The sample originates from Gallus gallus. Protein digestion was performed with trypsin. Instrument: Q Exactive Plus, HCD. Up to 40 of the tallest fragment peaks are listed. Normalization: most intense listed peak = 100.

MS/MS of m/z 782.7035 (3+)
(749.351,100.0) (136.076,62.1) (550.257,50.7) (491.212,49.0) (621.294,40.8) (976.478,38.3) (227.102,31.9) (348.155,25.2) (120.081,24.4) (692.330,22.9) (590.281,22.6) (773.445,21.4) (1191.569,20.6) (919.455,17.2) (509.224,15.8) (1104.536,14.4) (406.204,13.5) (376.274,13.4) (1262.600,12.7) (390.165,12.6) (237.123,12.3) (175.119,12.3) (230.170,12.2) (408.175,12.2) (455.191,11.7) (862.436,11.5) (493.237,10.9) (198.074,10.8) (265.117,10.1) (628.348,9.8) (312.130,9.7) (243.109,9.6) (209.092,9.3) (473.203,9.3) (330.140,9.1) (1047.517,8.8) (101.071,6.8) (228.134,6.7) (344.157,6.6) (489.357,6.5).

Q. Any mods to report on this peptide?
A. Yes, list acetylation on the N-terminus.

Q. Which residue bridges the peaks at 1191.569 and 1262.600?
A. They sit 71.031 apart, and that matches alanine (A) (residue mass 71.037).

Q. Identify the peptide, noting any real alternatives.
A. [Acetyl]-TTYTVQNSFASGAGGLGAAGSGSSR, confident

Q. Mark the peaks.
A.
749.351,y9
136.076,Y immonium
550.257,y6
491.212,b4-H2O
621.294,y7
976.478,y12
227.102,b2-H2O
120.081,F immonium
692.330,y8
590.281,b5-H2O
1191.569,y15
919.455,y11
509.224,b4
1104.536,y14
406.204,y4
1262.600,y16
390.165,b3-H2O
237.123,int. TY-CO
175.119,y1
408.175,b3
862.436,y10
493.237,y5
265.117,int. TY
312.130,int. QNS-H2O
243.109,int. QN
330.140,int. QNS
1047.517,y13
101.071,Q immonium
228.134,int. VQ